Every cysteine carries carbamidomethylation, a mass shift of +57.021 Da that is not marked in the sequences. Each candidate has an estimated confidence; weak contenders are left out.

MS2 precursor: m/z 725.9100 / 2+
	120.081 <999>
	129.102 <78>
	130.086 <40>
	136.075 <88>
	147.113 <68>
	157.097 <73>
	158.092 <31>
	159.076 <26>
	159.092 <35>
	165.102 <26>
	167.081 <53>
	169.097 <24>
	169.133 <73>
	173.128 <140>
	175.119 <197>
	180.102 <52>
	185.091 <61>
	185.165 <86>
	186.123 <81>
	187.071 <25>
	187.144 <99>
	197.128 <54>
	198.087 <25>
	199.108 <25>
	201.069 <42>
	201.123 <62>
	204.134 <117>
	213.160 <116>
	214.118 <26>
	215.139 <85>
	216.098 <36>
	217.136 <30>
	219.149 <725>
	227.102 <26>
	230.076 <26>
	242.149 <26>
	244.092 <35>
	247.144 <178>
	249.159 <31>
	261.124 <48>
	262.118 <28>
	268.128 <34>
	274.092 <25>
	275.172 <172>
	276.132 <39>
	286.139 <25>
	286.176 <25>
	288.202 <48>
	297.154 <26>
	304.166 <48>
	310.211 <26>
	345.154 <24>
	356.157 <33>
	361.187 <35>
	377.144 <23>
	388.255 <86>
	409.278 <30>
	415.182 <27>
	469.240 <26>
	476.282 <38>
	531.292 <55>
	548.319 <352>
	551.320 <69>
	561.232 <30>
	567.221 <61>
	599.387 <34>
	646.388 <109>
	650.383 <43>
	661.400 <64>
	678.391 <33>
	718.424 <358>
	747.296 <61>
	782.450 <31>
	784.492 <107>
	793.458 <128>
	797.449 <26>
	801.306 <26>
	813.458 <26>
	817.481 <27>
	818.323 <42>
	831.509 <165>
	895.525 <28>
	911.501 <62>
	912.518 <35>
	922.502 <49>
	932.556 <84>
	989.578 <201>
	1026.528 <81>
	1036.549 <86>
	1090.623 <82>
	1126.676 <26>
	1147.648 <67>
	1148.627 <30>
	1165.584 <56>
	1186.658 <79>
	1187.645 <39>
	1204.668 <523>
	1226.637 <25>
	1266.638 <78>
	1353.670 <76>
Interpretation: FVGGTGTLGLPYLR
Certainty: confident
PTMs: none
Formula: C68H107N17O18
Calculated mass: 1449.7980 Da
Mass error: +5.1 ppm
From protein: Chondroitin sulfate proteoglycan 4 (CSPG4, Q6UVK1)
Residues: 147-160
Species: Homo sapiens
Order taken from the database: F1-V2, P11-Y12
Matched peaks: imm. F = 120.081, internal VG-CO = 129.102, imm. Y = 136.075, internal VG = 157.097, y1-NH3 = 158.092, internal GT = 159.076, y1 = 175.119, internal TL-CO = 187.144, internal TL-H2O = 197.128, internal GGT-H2O = 198.087, internal VGG = 214.118, internal TL = 215.139, internal GGT = 216.098, a2 = 219.149, b2 = 247.144, internal PY = 261.124, y2 = 288.202, b3 = 304.166, b4 = 361.187, y4-NH3 = 531.292, y4 = 548.319, y5 = 661.400, y6 = 718.424, y7 = 831.509, y8 = 932.556, y9 = 989.578, y10 = 1090.623, y11 = 1147.648, y12-H2O = 1186.658, y12-NH3 = 1187.645, y12 = 1204.668

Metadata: Organism: Homo sapiens. Experimental condition: material: urine; clinical group: healthy; extract: protein fraction (ultrafiltration retentate, digested); fraction: fraction 3-5; method: LC-MS/MS, Q Exactive. The peptide ions were fragmented by HCD.